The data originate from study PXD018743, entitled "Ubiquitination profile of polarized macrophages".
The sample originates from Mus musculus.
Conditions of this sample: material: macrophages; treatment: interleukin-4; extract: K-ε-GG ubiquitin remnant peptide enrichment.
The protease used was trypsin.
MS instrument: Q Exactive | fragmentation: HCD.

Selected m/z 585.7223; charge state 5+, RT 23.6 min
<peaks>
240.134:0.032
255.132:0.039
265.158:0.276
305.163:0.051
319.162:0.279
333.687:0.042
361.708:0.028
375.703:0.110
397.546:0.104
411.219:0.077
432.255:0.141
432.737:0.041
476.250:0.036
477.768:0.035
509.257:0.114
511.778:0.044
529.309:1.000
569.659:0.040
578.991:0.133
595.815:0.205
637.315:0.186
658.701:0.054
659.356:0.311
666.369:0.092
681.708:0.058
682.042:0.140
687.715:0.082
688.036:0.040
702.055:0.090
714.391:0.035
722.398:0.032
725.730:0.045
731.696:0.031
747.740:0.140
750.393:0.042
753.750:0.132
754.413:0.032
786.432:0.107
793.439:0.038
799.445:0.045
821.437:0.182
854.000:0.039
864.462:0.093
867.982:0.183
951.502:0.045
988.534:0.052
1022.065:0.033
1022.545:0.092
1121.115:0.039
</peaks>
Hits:
- RGHSAQIAKPIRPGQHPAASPTHPGTVR	90%
Chemical formula: C126H206N46O35; Calculated monoisotopic mass: 2923.5754 Da; Precursor error: -0.1 ppm; From protein: Kinesin-1 heavy chain (Kif5b, Q61768); Protein positions: 914-941; Organism: Mus musculus; Neutral mass: 2923.575 Da; Order taken from the database: R1-A5, P10-Q15, P17-A18, P21-T22, G25-R28
Marked peaks: int(PAA) (240.134), b5 2+ (255.132), y5 2+ (265.158), b6 2+ (319.162), y6 2+ (333.687), b7 2+ (375.703), y12 3+ (397.546), b8 2+ (411.219), y4 (432.255), y8 2+ (432.737), y9 2+ (476.250), b5 (509.257), y10 2+ (511.778), y5 (529.309), b16 3+ (578.991), y12 2+ (595.815), b6 (637.315), b19 3+ (658.701), y19 3+ (659.356), y6 (666.369), b20 3+ (687.715), y20 3+ (702.055), y21 3+ (725.730), b7 (750.393), b22 3+ (753.750), a8 (793.439), b15 2+ (799.445), b8 (821.437), y8 (864.462), b16 2+ (867.982), y9 (951.502), y19 2+ (988.534), b20-H2O 2+ (1022.065), y10 (1022.545), b22-H2O 2+ (1121.115)